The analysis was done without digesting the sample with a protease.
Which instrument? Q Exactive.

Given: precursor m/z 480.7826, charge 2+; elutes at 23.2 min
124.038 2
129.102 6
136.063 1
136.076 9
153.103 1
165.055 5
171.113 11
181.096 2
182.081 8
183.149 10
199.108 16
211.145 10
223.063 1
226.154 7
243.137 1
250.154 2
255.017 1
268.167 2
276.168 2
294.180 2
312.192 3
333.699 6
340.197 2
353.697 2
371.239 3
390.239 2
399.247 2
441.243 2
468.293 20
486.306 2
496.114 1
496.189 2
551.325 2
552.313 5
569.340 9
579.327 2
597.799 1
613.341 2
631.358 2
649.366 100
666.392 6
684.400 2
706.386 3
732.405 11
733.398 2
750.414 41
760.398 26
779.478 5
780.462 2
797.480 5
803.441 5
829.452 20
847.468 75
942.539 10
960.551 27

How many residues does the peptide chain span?
9 amino acid residues.

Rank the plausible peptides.
LPTPKGGKY (fairly high, 85%) or LPTPRTYI (very low, 15%)
More than one peptide fits the precursor and some of the fragments.

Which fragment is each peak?
  649.366 y6
  847.468 y8
  750.414 y7
  960.551 prec
  468.293 int PKGGK
  829.452 y8-H2O
  199.108 int PT
  171.113 int PT-CO
  732.405 y7-H2O
  211.145 b2
  183.149 a2
  136.076 imm Y
  182.081 y1
  226.154 int PK
  552.313 y5
  779.478 b8
  312.192 b3
  371.239 int KGGK
  294.180 b3-H2O
  390.239 b8++
  181.096 int PT-H2O
  340.197 int PKGG

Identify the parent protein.
RNA-binding protein NOB1 (NOB1, Q9ULX3), residues 326 to 334.

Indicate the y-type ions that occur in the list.
y1, y5, y6, y7 and y8.